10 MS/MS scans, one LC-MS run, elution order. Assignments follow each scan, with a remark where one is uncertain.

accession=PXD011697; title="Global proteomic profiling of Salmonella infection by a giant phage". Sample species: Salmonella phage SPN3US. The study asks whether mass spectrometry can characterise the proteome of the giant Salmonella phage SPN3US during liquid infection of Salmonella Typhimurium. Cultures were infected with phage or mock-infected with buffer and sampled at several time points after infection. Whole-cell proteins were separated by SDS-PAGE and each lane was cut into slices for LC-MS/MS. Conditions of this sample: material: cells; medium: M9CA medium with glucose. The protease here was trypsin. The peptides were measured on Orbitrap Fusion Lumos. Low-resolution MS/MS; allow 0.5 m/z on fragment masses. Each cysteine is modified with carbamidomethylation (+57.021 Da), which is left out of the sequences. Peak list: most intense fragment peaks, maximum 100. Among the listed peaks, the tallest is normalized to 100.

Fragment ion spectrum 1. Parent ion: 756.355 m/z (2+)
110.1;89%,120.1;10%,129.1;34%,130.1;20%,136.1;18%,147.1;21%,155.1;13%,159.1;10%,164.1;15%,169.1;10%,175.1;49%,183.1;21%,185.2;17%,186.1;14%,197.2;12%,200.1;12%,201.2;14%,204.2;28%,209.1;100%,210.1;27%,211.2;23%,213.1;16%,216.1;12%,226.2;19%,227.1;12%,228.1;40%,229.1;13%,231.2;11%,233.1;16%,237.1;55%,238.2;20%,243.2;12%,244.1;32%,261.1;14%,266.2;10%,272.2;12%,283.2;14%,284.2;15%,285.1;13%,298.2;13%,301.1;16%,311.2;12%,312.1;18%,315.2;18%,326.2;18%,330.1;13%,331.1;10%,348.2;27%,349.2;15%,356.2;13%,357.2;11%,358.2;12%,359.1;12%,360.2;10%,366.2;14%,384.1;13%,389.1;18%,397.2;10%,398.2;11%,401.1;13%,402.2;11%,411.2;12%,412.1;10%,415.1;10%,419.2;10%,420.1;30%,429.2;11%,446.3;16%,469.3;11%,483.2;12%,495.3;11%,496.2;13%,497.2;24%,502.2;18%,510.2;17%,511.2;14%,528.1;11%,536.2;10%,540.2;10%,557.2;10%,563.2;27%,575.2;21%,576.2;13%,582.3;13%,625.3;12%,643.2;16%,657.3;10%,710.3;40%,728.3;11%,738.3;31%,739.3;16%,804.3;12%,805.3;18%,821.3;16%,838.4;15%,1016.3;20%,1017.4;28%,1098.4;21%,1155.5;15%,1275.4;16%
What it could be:
- INEGPYQFE(me)SEGK | 85%
Elemental formula: C67H98N16O24; Calculated mass: 1510.6940 Da; Intensity explained: 20%
Assigned peaks: 120.1 imm(F), 129.1 y1-H2O, 136.1 imm(Y), 147.1 y1, 200.1 a2, 204.2 y2, 228.1 b2, 357.2 b3, 420.1 y4, 483.2 a5, 511.2 b5, 563.2 y5, 710.3 y6, 821.3 y7-NH3, 838.4 y7, 1098.4 y9, 1155.5 y10

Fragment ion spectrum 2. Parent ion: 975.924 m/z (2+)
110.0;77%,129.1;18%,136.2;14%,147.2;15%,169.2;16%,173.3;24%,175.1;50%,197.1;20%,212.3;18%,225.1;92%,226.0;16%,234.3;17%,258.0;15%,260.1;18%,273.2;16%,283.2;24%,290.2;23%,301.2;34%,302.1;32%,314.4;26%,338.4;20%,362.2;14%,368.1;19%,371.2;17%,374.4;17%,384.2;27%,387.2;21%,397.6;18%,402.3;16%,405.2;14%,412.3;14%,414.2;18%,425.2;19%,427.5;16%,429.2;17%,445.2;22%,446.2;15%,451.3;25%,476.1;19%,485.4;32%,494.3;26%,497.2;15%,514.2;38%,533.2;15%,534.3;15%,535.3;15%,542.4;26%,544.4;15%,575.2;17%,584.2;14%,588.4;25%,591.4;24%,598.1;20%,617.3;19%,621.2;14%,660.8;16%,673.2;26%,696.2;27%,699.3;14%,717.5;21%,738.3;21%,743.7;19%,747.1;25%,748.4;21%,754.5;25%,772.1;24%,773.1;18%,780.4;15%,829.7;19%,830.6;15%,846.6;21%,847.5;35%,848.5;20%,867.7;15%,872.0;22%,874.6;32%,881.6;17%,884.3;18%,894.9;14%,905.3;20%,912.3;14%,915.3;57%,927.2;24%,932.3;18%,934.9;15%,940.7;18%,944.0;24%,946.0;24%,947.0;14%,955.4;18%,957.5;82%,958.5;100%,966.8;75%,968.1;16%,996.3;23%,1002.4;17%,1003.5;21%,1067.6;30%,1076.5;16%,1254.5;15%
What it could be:
- HSLSSCVIAEEN(deam)GDM(ox)ER | 45%
- HSLSSCVIAEENGDM(ox)ER with an M+1 precursor | 45%
Assigned peaks for the leading candidate: 175.1 y1, 197.1 a2, 225.1 b2, 338.4 b3, 425.2 b4, 451.3 y3, 494.3 b5-H2O, 738.3 y6, 955.4 b9, 966.8 p-H2O^2, 996.3 y8, 1067.6 y9

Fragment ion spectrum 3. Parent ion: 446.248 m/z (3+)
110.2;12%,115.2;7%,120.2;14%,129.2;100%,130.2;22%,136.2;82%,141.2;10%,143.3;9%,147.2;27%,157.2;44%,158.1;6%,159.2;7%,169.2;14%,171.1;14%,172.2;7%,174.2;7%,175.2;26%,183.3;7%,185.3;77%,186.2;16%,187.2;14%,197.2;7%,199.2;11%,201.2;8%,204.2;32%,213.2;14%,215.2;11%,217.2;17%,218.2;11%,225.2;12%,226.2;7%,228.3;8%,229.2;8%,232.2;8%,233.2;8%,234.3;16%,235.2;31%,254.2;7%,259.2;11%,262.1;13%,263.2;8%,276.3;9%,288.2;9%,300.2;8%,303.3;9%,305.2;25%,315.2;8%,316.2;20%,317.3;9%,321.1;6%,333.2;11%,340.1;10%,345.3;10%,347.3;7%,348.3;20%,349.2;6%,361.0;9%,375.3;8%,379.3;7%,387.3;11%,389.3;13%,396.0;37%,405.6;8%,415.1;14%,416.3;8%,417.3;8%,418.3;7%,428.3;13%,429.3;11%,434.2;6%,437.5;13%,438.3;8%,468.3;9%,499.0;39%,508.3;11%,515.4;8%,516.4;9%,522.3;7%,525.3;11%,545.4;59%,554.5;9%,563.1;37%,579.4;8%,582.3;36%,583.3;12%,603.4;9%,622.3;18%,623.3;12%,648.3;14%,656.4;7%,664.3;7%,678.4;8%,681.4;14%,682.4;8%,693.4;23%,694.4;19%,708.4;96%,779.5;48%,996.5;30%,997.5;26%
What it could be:
- LVKPW(diox)VGGYTGK | 85%
Elemental formula: C63H97N15O17; Calculated mass: 1335.7187 Da; Intensity explained: 35%
Assigned peaks: 129.2 y1-H2O, 136.2 imm(Y), 147.2 y1, 171.1 b3^2, 185.3 a2, 204.2 y2, 213.2 b2, 288.2 y3-NH3, 305.2 y3, 438.3 b4, 468.3 y4, 499.0 y9^2, 525.3 y5, 563.1 y10^2, 582.3 y6, 583.3 y6 iso1, 656.4 b5, 664.3 y7-NH3, 681.4 y7, 682.4 y7 iso1, 996.5 y9

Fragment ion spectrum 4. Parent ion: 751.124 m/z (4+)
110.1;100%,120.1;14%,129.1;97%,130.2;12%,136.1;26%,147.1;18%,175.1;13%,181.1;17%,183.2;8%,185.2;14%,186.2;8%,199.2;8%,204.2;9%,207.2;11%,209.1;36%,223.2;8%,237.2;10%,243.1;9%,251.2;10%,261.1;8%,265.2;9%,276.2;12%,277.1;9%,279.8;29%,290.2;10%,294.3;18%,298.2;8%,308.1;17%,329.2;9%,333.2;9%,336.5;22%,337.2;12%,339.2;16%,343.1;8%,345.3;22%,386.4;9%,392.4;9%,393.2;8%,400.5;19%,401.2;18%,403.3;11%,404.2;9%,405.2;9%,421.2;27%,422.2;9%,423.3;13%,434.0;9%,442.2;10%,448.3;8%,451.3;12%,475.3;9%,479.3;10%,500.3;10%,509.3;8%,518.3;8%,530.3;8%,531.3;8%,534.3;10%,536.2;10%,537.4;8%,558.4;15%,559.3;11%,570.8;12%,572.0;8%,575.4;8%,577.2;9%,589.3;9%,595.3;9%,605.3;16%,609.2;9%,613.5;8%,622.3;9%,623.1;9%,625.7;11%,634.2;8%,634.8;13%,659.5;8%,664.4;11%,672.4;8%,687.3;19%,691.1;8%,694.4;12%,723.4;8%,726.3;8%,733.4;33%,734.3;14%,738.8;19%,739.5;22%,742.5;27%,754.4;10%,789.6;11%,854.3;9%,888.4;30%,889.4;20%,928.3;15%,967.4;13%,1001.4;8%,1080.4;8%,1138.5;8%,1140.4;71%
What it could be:
- HAVIHNQTN(deam)GSTYTPLQHIHSGQGQFK | 80%
- HAVIHNQTNGSTYTPLQ(deam)HIHSGQGQFK | 5%
- HAVIHNQ(deam)TNGSTYTPLQHIHSGQGQFK | 5%
Assigned peaks for the leading candidate: 110.1 imm(H), 120.1 imm(F), 129.1 y1-H2O, 136.1 imm(Y), 147.1 y1, 181.1 a2, 209.1 b2, 279.8 b5^2, 294.3 y2, 308.1 b3, 403.3 b4-H2O, 405.2 y3-NH3, 421.2 b4, 422.2 y3, 451.3 b8^2, 479.3 y4, 530.3 a5, 558.4 b5, 589.3 y5-H2O, 664.4 y6, 672.4 b6, 733.4 y7-H2O, 738.8 y13^2, 789.6 y14^2, 888.4 y8, 889.4 y8 iso1, 1001.4 y9, 1138.5 y10

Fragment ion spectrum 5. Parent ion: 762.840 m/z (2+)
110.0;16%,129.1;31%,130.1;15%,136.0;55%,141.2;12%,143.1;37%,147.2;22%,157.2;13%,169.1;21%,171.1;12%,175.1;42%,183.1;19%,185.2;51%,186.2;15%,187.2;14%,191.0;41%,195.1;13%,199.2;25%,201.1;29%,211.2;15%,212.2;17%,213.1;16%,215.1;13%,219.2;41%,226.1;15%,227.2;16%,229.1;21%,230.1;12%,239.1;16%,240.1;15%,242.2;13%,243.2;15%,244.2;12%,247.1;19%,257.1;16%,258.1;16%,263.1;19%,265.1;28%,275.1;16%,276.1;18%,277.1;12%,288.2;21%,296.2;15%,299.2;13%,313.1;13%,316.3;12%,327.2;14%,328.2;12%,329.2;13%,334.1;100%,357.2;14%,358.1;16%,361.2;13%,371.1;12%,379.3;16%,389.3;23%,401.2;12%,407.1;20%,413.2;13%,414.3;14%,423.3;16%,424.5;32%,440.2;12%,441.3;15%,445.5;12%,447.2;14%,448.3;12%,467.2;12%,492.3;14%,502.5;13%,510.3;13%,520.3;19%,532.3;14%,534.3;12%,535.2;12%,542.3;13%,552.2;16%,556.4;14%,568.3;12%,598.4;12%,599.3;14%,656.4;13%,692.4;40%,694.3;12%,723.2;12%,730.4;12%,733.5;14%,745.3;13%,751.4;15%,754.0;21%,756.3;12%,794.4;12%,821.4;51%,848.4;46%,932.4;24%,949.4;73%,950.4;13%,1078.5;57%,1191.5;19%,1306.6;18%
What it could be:
- SMDLEQECE(me)TLR | 90%
Elemental formula: C60H101N17O25S2; Calculated mass: 1523.6596 Da; Intensity explained: 32%
Assigned peaks: 175.1 y1, 191.0 a2, 201.1 b2-H2O, 219.2 b2, 288.2 y2, 334.1 b3, 389.3 y3, 447.2 b4, 532.3 y4, 692.4 y5, 754.0 p-H2O^2, 821.4 y6, 932.4 y7-NH3, 949.4 y7, 950.4 y7 iso1, 1078.5 y8, 1191.5 y9, 1306.6 y10

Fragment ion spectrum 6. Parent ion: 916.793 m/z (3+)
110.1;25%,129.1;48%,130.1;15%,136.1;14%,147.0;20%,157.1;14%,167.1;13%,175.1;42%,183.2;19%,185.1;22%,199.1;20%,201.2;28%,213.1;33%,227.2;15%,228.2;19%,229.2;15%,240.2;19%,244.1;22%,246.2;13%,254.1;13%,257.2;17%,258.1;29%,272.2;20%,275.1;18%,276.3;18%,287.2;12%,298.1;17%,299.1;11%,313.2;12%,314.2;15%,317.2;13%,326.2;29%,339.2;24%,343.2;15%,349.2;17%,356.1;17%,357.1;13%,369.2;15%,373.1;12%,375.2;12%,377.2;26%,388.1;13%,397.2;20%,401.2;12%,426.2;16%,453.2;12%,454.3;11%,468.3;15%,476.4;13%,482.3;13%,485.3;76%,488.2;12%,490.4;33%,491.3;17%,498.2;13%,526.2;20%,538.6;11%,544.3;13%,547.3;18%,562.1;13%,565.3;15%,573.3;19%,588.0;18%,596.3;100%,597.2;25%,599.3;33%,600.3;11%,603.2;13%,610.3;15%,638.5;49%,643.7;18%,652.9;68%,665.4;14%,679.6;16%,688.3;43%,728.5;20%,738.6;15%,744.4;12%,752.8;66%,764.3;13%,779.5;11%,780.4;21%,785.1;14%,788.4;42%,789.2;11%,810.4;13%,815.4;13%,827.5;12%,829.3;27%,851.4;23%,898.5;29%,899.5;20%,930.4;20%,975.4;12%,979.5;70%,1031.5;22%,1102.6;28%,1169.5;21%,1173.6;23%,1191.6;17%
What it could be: unassigned

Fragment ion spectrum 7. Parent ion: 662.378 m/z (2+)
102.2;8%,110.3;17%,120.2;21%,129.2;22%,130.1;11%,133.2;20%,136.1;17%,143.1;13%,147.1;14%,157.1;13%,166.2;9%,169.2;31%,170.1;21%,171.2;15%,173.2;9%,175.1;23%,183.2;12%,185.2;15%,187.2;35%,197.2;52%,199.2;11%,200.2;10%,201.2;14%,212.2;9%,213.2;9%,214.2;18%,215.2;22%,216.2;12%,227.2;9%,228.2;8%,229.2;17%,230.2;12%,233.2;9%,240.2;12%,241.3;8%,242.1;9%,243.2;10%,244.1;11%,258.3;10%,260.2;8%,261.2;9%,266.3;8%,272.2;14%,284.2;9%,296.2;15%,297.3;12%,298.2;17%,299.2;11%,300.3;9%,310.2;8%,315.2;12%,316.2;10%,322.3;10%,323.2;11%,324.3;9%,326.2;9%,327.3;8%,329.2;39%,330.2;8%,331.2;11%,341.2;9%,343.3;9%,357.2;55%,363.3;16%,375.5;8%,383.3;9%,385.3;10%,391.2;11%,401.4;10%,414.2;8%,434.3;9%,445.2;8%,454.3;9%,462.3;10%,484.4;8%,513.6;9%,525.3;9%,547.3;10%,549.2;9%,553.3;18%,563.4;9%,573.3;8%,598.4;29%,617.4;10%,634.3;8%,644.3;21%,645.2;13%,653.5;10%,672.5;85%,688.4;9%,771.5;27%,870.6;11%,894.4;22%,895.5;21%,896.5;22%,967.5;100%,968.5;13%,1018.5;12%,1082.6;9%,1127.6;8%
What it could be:
- (+26)-LGCPVVPLVSTR | 90%
Calculated mass: 1322.7380 Da; Intensity explained: 36%
Assigned peaks: 157.1 y1-H2O, 169.2 a2, 175.1 y1, 197.2 b2, 329.2 a3, 357.2 b3, 363.3 y3, 445.2 y4-NH3, 454.3 b4, 462.3 y4, 484.4 y9^2, 525.3 a5, 553.3 b5, 634.3 b6-H2O, 653.5 p-H2O^2, 672.5 y6, 771.5 y7, 870.6 y8, 967.5 y9, 968.5 y9 iso1, 1127.6 y10

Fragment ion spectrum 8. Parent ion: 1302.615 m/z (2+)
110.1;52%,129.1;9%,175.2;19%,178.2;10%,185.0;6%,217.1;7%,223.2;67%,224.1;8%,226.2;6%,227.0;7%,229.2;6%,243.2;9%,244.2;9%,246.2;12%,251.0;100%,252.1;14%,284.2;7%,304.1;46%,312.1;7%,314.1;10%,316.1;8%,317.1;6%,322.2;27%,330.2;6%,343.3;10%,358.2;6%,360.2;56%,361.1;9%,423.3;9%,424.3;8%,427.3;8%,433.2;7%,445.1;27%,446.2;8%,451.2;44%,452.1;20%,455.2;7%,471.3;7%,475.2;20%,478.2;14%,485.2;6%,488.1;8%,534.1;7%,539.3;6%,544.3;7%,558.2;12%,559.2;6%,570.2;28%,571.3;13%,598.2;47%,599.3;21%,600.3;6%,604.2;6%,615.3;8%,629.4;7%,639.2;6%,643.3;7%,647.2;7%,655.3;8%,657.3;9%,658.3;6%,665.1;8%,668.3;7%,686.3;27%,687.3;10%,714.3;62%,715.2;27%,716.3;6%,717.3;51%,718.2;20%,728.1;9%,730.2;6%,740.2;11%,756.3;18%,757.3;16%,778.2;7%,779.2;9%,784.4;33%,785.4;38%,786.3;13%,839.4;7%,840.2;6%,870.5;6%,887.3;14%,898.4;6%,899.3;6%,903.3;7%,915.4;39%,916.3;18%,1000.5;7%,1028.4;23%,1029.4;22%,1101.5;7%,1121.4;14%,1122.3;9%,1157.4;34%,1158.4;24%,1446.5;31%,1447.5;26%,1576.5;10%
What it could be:
- HLAEFWMLEPEVAFADLEDNAR with an M+1 precursor | 80%
Assigned peaks: 175.2 y1, 223.2 a2, 246.2 y2, 251.0 b2, 304.1 b3-H2O, 322.2 b3, 360.2 y3, 361.1 y3 iso1, 433.2 b4-H2O, 451.2 b4, 475.2 y4, 570.2 a5, 598.2 b5, 599.3 b5 iso1, 604.2 y5, 717.3 y6, 718.2 y6 iso1, 756.3 a6, 784.4 b6, 887.3 a7, 903.3 y8, 915.4 b7, 916.3 b7 iso1, 1028.4 b8, 1121.4 y10, 1122.3 y10 iso1, 1157.4 b9, 1158.4 b9 iso1, 1446.5 y13, 1447.5 y13 iso1

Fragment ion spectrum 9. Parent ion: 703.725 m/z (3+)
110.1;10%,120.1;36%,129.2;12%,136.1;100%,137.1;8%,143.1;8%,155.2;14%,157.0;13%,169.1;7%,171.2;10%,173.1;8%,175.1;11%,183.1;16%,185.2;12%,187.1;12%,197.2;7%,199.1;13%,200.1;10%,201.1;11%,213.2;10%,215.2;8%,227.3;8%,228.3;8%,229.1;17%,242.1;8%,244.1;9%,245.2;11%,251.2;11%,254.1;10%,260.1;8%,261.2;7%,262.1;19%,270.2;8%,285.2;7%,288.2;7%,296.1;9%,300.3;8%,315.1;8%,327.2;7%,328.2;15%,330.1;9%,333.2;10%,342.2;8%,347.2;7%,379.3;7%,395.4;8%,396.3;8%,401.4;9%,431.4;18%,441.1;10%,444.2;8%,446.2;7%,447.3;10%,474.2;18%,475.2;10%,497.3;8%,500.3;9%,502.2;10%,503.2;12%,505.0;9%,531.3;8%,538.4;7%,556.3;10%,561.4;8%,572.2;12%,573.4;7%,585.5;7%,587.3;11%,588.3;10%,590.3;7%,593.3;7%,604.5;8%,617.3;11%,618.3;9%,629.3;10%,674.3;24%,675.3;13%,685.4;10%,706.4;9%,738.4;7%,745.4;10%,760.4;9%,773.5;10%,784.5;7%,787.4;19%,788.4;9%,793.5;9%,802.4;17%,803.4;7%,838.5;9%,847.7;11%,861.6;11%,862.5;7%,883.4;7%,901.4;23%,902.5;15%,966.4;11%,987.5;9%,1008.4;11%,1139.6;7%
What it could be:
- QSHPVLQAFISLLSLPDSR with an M+1 precursor | 99%
Elemental formula: C95H154N26O28; Calculated mass: 2107.1426 Da; Intensity explained: 27%
Assigned peaks: 110.1 imm(H), 120.1 imm(F), 175.1 y1, 199.1 b2-NH3, 244.1 y2-H2O, 245.2 y2-NH3, 262.1 y2, 431.4 b8^2, 474.2 y4, 505.0 b9^2, 531.3 b5-H2O, 561.4 b10^2, 587.3 y5, 674.3 y6, 675.3 y6 iso1, 773.5 b7-NH3, 787.4 y7, 788.4 y7 iso1, 861.6 b8, 862.5 b8 iso1, 883.4 y8-NH3, 987.5 y9, 1008.4 b9

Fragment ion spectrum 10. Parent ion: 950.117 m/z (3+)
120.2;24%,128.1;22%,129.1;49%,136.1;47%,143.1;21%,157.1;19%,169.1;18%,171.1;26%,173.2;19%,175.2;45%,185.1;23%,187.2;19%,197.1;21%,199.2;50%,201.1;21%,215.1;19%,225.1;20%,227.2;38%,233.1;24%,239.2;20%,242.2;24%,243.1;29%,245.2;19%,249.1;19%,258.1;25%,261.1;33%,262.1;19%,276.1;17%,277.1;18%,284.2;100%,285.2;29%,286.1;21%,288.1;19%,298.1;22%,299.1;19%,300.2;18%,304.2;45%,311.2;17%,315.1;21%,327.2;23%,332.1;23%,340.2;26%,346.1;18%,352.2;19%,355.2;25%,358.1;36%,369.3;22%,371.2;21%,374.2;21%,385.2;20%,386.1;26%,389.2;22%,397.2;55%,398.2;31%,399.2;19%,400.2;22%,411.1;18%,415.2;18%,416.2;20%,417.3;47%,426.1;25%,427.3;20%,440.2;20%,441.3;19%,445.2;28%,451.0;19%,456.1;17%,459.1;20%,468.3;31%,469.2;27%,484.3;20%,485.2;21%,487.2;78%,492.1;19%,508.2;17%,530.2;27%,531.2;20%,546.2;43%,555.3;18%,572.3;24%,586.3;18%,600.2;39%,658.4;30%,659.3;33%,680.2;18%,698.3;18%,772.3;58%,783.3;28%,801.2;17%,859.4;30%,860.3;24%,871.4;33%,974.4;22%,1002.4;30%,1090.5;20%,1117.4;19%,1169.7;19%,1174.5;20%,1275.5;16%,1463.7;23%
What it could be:
- (ac)-LSDEIGSGVDVAICDTGDMVNQLIER | 90%
Elemental formula: C117H194N32O46S2; Calculated mass: 2847.3266 Da; Intensity explained: 28%; Source protein: Uncharacterized protein (SPN3US_0212, G5DEV5)
Assigned peaks: 128.1 a1, 157.1 y1-H2O, 175.2 y1, 215.1 a2, 225.1 b2-H2O, 243.1 b2, 304.2 y2, 358.1 b3, 400.2 y3-NH3, 417.3 y3, 487.2 b4, 530.2 y4, 572.3 a5, 600.2 b5, 658.4 y5, 772.3 y6, 783.3 b8-H2O, 801.2 b8, 871.4 y7, 1002.4 y8, 1117.4 y9, 1174.5 y10, 1275.5 y11